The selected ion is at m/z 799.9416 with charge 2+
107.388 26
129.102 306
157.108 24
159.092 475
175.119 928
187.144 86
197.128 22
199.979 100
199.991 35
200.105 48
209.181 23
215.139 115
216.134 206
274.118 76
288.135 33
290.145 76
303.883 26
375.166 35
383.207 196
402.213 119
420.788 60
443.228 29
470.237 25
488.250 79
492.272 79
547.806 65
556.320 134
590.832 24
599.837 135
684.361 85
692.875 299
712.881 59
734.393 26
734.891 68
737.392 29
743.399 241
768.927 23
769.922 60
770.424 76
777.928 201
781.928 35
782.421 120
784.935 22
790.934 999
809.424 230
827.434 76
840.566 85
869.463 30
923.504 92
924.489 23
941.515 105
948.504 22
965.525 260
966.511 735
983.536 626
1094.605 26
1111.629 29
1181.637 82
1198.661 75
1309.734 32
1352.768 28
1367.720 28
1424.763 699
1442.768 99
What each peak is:
ion	m/z
y1-H2O	157.108
imm W	159.092
y1	175.119
a2	187.144
b2-H2O	197.128
b2	215.139
internal SK	216.134
internal WS	274.118
internal TW	288.135
y2	290.145
internal TWS	375.166
b3-H2O	383.207
internal WSK	402.213
b4-H2O	470.237
b4	488.250
y8²⁺	492.272
y9-NH3²⁺	547.806
y9²⁺	556.320
y10-H2O²⁺	590.832
y10²⁺	599.837
y11-NH3²⁺	684.361
y11²⁺	692.875
b12²⁺	712.881
y12-H2O²⁺	734.393
y12-NH3²⁺	734.891
y12²⁺	743.399
precursor-H2O²⁺	790.934
b7-H2O	809.424
b7	827.434
y7-NH3	869.463
y8-H2O	965.525
y8-NH3	966.511
y8	983.536
y9-NH3	1094.605
y9	1111.629
y10-NH3	1181.637
y10	1198.661
b11	1309.734
y11-NH3	1367.720
b12	1424.763
Proposed peptide: ITWSKPNVNLRDR [99%]
Modifications: none; Calculated mass: 1597.8689 Da; Intensity explained: 82%; Cleavages seen: 8 of 12; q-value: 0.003; From protein: Titin (TTN, Q8WZ42); Position in protein: 20652-20664; Organism: Homo sapiens

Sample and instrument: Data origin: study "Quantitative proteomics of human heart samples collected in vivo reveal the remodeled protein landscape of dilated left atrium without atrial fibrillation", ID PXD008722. The biological material was derived from Homo sapiens. Conditions of this sample: material: right atrium biopsy; clinical group: mitral valve regurgitation; fraction: 5. Protease for the digest: trypsin. The instrument in this experiment was Q Exactive; ions were fragmented by HCD.